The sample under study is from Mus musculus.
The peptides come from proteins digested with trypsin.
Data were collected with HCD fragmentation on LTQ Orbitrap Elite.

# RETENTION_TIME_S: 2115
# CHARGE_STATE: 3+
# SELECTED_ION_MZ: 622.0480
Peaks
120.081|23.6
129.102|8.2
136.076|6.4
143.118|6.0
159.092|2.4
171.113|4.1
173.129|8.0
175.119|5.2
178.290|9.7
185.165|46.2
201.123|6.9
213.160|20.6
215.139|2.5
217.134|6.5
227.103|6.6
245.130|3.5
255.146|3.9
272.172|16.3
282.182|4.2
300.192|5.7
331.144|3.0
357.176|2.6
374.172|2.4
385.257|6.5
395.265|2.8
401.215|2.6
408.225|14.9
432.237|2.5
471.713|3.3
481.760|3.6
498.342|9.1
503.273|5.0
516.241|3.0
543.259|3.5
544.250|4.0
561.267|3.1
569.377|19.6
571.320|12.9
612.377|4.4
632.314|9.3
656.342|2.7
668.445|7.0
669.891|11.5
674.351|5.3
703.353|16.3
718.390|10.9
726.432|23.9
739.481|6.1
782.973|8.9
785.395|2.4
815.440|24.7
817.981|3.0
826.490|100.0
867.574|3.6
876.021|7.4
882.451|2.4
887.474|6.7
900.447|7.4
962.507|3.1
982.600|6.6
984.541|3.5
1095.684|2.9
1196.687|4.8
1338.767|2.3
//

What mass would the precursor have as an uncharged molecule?
Result 1863.122 Da; calc: (m/z − 1.00728) × 3.

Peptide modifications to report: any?
No modifications to list.

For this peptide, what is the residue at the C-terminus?
Arginine (R)

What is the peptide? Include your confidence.
LVSIIDQIDKAVAIIPR (firm)

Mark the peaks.
* 143.12 = int. AV-CO
* 171.11 = int. AV
* 173.13 = int. SI-CO
* 175.12 = y1
* 185.17 = a2
* 201.12 = int. SI
* 213.16 = b2
* 255.15 = y2-NH3
* 272.17 = y2
* 282.18 = b3-H2O
* 300.19 = b3
* 357.18 = int. IDQ
* 385.26 = y3
* 395.27 = b4-H2O
* 498.34 = y4
* 569.38 = y5
* 612.38 = y11++
* 668.45 = y6
* 669.89 = y12++
* 726.43 = y13++
* 739.48 = y7
* 782.97 = y14++
* 817.98 = y15-NH3++
* 826.49 = y15++
* 867.57 = y8
* 876.02 = y16++
* 982.60 = y9
* 1095.68 = y10
* 1196.69 = b11
* 1338.77 = y12
Looks chimeric with: QGFIDLPEFPFGLEPR (3+, m/z 621.32): y3 401.22, b5 561.27, y5 571.32, b6 674.35, y6 718.39, y7 815.44, b8 900.45, y8 962.51